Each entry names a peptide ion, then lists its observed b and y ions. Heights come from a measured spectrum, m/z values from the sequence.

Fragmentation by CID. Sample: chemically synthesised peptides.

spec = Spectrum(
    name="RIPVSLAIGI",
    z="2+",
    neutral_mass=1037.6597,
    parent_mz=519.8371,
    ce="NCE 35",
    mz=[189.123, 270.192, 277.176, 302.207, 333.719, 367.245, 369.237, 373.245, 425.779, 454.290, 466.314, 486.329, 553.346, 573.361, 666.430, 672.429, 737.467, 769.482, 850.551, 882.566, 907.572],
    rel_int=[214, 142, 7, 189, 9, 26, 130, 366, 860, 1000, 81, 28, 29, 51, 589, 13, 594, 215, 602, 51, 129],
    annotation=["y2", "b2", "b5(2+)", "y3", "b6(2+)", "b3", "b7(2+)", "y4", "b8(2+)", "b9(2+)", "b4", "y5", "b5", "y6", "b6", "y7", "b7", "y8", "b8", "y9", "b9"]
)

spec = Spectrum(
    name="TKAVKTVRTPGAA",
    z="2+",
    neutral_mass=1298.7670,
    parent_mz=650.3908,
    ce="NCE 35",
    mz=[230.150, 301.187, 315.166, 315.203, 336.195, 400.255, 416.214, 450.767, 493.311, 500.301, 528.350, 535.819, 541.838, 570.348, 572.315, 599.867, 605.867, 629.398, 671.383, 728.466, 772.431, 884.568, 900.526, 985.615, 999.595, 1070.632, 1139.690],
    rel_int=[115, 95, 98, 98, 3, 305, 71, 70, 3, 43, 187, 327, 31, 109, 224, 76, 408, 125, 323, 99, 1000, 89, 730, 167, 312, 359, 7],
    annotation=["b2", "b3", "y4", "b6(2+)", "y7(2+)", "b4", "y5", "y9(2+)", "b9(2+)", "y10(2+)", "b5", "y11(2+)", "b10(2+)", "b11(2+)", "y6", "y12(2+)", "b12(2+)", "b6", "y7", "b7", "y8", "b8", "y9", "b9", "y10", "y11", "b11"]
)

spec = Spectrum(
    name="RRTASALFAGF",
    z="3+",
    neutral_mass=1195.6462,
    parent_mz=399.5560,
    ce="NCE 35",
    mz=[157.108, 166.086, 223.108, 243.151, 294.145, 313.210, 322.185, 378.727, 414.257, 441.213, 452.262, 485.294, 487.780, 516.291, 554.297, 572.326, 625.334, 712.366, 884.451],
    rel_int=[1, 177, 173, 1, 31, 1, 3, 24, 1, 9, 147, 5, 562, 1000, 1, 2, 1, 1, 1],
    annotation=["b2(2+)", "y1", "y2", "b4(2+)", "y3", "b2", "b6(2+)", "b7(2+)", "b3", "y4", "b8(2+)", "b4", "b9(2+)", "b10(2+)", "y5", "b5", "y6", "y7", "y9"]
)

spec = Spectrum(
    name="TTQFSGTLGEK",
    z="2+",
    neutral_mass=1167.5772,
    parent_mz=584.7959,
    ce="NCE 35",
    mz=[203.103, 276.155, 331.161, 333.177, 346.185, 446.261, 478.230, 483.748, 534.272, 547.309, 565.262, 604.330, 622.283, 691.362, 723.331, 836.415, 838.430, 893.436, 966.489, 1022.479, 1067.537],
    rel_int=[110, 75, 105, 164, 53, 207, 285, 878, 174, 159, 175, 471, 32, 699, 74, 118, 1000, 55, 676, 158, 3],
    annotation=["b2", "y2", "b3", "y3", "y7(2+)", "y4", "b4", "y9(2+)", "y10(2+)", "y5", "b5", "y6", "b6", "y7", "b7", "b8", "y8", "b9", "y9", "b10", "y10"]
)